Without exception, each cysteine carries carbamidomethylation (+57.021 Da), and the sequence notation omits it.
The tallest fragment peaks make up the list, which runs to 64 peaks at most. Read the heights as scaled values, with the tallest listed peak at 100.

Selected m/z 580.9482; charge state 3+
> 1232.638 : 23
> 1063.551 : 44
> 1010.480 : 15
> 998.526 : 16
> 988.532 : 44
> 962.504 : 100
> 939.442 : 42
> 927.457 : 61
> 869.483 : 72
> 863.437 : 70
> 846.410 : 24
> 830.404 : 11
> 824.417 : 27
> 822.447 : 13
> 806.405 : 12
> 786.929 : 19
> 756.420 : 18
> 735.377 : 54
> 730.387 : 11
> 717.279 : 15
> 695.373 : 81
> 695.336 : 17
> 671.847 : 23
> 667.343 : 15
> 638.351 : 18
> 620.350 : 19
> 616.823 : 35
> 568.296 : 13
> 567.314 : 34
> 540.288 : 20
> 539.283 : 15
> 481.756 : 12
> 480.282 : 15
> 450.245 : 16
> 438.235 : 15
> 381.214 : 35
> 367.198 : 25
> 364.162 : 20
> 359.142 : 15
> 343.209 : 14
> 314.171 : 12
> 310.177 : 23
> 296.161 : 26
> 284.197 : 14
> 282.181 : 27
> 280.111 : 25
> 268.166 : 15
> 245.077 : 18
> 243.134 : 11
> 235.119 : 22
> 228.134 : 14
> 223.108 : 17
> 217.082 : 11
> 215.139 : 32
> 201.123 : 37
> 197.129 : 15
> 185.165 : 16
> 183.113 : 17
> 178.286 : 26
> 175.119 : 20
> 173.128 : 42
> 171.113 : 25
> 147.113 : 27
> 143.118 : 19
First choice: ELAAATSSADEGASVAYK (0.99)
Modified residues: none
Calculated monoisotopic mass: 1739.8214 Da
Bonds covered: 13 of 17
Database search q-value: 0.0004
Source protein: UPF0381 protein YiiS (yiiS, P32162)
Species: Escherichia coli
Stretches of unproven order: A4-S8
Interpreted peaks: y7 (695.373), y9 (939.442), y3 (381.214), y5 (567.314), a2 (215.139), y8 (824.417), y1 (147.113), b3-H2O (296.161), b4-H2O (367.198), y2 (310.177), y6 (638.351), y4 (480.282), b5-H2O (438.235), y10 (1010.480), b6-H2O (539.283), y17²⁺ (806.405), b3 (314.171), b2 (243.134)

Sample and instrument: The material is from Escherichia coli. Sample conditions: run type: fraction series; strain: K12; material: affinity pull-down eluate from cell lysate; genotype: SPA-tagged nusG; treatment: anti-FLAG pull-down, bait NusG; extract: sulfo-SDA crosslinked tryptic peptides, peptide size exclusion fraction; fraction: SEC fraction 10. The enzyme used for digestion was trypsin. Acquisition instrument: Orbitrap Fusion Lumos.